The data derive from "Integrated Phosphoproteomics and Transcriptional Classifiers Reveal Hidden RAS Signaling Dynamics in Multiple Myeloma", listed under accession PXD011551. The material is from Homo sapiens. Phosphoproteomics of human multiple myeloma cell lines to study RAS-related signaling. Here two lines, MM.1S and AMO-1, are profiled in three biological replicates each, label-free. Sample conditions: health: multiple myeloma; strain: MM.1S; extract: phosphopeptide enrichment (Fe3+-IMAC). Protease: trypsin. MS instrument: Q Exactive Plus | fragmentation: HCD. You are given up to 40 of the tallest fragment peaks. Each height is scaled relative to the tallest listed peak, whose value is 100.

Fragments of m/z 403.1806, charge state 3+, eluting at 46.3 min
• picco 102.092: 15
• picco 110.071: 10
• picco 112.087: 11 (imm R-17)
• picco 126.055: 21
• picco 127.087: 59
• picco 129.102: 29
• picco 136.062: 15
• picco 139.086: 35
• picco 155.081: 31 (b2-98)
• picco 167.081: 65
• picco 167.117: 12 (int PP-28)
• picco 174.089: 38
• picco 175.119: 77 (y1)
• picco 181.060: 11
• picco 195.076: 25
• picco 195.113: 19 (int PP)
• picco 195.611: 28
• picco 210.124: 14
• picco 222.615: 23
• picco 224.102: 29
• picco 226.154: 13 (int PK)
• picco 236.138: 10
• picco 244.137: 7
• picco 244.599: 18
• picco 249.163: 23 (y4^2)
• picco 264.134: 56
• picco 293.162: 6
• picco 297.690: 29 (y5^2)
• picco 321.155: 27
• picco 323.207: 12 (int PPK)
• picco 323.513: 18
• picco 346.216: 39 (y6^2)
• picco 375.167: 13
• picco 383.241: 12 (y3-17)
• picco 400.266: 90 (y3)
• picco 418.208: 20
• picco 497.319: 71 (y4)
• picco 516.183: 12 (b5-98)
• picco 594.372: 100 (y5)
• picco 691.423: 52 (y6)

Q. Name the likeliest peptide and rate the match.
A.
1. T[Phospho]AS[Phospho]PPPPPKR (confidence 0.99)